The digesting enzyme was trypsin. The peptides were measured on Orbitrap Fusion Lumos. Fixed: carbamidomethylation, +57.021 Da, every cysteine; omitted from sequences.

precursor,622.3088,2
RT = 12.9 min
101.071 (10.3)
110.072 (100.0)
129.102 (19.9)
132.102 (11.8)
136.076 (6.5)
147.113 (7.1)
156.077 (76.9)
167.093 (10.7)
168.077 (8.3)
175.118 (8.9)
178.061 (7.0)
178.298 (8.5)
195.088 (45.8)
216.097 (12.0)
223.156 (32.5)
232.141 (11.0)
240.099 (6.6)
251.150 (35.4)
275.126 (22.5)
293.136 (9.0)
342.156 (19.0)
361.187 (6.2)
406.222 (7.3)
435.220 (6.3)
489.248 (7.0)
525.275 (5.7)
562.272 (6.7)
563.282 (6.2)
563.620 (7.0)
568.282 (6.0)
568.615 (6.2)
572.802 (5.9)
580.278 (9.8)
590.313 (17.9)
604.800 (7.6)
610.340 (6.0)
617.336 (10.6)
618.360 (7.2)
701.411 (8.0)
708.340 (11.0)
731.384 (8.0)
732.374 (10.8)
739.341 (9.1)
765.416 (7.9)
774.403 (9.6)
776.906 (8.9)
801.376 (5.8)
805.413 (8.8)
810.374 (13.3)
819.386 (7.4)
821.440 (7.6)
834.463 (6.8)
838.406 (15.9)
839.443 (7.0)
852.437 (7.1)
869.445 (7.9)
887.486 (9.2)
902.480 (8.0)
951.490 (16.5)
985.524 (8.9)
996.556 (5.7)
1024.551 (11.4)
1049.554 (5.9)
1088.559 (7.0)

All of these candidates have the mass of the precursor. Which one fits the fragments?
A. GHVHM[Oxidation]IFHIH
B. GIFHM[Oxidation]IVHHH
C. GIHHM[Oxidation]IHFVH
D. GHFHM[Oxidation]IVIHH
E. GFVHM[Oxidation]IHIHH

D. b and y ions matched in the spectrum: 7 for A, 4 for B, 2 for C, 14 for D and 6 for E.

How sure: very strong
Peak assignments: [(156.077, "y1 +H"), (293.136, "y2 +H"), (406.222, "y3 +I"), (618.360, "y5 +IV"), (765.416, "y6 +M[Oxidation]"), (902.480, "y7 +H"), (1049.554, "y8 +F"), (525.275, "y8++"), (195.088, "b2 +GH"), (342.156, "b3 +F"), (739.341, "b6 +HM[Oxidation]I"), (838.406, "b7 +V"), (951.490, "b8 +I"), (1088.559, "b9 +H"), (275.126, "y2-H2O"), (701.411, "y6-CH4SO"), (1024.551, "b9-CH4SO"), (167.093, "a2"), (590.313, "precursor-CH4SO++"), (223.156, "internal IH-CO"), (251.150, "internal IH"), (110.072, "imm. H")]